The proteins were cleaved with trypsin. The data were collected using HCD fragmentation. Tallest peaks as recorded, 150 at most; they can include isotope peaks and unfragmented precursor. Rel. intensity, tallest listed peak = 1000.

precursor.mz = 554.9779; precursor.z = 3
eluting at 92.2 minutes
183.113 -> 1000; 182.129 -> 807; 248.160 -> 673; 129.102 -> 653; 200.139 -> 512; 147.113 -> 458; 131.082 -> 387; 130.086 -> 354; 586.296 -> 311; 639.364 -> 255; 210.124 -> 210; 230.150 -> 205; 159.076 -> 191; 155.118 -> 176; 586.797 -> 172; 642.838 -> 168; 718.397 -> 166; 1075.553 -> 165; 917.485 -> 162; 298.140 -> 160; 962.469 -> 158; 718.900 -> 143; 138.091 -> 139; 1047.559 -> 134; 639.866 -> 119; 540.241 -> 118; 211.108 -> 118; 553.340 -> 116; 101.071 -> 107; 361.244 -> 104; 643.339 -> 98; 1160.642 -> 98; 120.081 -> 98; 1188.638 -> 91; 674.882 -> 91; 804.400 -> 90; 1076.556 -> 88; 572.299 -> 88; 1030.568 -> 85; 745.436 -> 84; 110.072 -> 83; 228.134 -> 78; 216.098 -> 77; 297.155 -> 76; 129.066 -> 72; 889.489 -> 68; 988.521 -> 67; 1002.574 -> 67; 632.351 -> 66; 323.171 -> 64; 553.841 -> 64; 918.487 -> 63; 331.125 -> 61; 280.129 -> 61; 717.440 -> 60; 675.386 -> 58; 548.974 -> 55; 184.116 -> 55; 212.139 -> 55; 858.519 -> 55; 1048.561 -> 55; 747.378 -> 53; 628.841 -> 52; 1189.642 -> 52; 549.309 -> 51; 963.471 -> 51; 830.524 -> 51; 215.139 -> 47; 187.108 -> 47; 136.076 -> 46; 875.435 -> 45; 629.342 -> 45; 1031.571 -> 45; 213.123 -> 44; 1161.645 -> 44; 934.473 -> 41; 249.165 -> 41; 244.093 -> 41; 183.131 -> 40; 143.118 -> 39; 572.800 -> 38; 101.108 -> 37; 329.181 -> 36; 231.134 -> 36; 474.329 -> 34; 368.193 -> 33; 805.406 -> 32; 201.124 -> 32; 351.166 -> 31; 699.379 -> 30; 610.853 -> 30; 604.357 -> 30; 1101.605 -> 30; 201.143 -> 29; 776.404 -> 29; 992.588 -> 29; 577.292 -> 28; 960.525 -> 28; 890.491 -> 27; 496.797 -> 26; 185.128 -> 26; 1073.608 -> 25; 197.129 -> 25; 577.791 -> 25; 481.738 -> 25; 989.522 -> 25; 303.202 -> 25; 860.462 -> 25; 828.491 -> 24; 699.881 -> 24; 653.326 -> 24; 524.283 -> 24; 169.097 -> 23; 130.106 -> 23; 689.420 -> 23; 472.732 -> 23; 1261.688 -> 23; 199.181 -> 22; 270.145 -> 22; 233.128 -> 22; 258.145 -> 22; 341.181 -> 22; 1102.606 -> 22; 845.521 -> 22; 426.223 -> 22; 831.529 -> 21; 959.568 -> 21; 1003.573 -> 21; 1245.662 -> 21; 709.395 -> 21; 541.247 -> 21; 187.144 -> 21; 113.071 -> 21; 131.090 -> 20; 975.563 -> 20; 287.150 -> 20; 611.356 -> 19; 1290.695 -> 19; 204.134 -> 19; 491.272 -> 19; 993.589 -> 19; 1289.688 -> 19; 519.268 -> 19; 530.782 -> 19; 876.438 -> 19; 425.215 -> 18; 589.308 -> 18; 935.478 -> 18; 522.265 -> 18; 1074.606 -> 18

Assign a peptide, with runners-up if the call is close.
1. QVSAGDLFRSQLITK [99%]

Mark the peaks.
147.11  y1
248.16  y2
361.24  y3
474.33  y4
689.42  y6
845.52  y7
992.59  y8
496.80  y8(2+)
553.34  y9(2+)
610.85  y10(2+)
639.36  y11(2+)
674.88  y12(2+)
718.40  y13(2+)
228.13  b2
129.10  y1-H2O
130.09  y1-NH3
230.15  y2-H2O
231.13  y2-NH3
828.49  y7-NH3
975.56  y8-NH3
709.40  y13-H2O(2+)
210.12  b2-H2O
211.11  b2-NH3
297.16  b3-H2O
298.14  b3-NH3
368.19  b4-H2O
425.22  b5-H2O
540.24  b6-H2O
653.33  b7-H2O
522.27  b10-H2O(2+)
586.30  b11-H2O(2+)
642.84  b12-H2O(2+)
699.38  b13-H2O(2+)
101.07  a1
200.14  a2
548.97  precursor-H2O(3+)
129.07  internal-AG
131.08  internal-SA-CO
159.08  internal-SA
169.10  internal-VS-H2O
187.11  internal-VS
187.14  internal-IT-CO
197.13  internal-IT-H2O
215.14  internal-IT
216.10  internal-SQ
244.09  internal-AGD
258.15  internal-VSA
329.18  internal-SQL
331.13  internal-SAGD
519.27  internal-FRSQ
101.11  imm. K
120.08  imm. F
130.11  y1-H2O+i
131.09  y1-NH3+i
201.14  a2+i
249.17  y2+i
541.25  b6-H2O+i
549.31  precursor-H2O(3+)+i
553.84  y9(2+)+i
586.80  b11-H2O(2+)+i
611.36  y10(2+)+i
639.87  y11(2+)+i
643.34  b12-H2O(2+)+i
675.39  y12(2+)+i
699.88  b13-H2O(2+)+i
718.90  y13(2+)+i
993.59  y8+i

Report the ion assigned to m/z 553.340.
The annotation at m/z 553.340 is y9(2+), which stands for the last 9 residues (LFRSQLITK), charge 2+.

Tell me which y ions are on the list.
y1, y2, y3, y4, y6, y7, y8, y9, y10, y11, y12 and y13.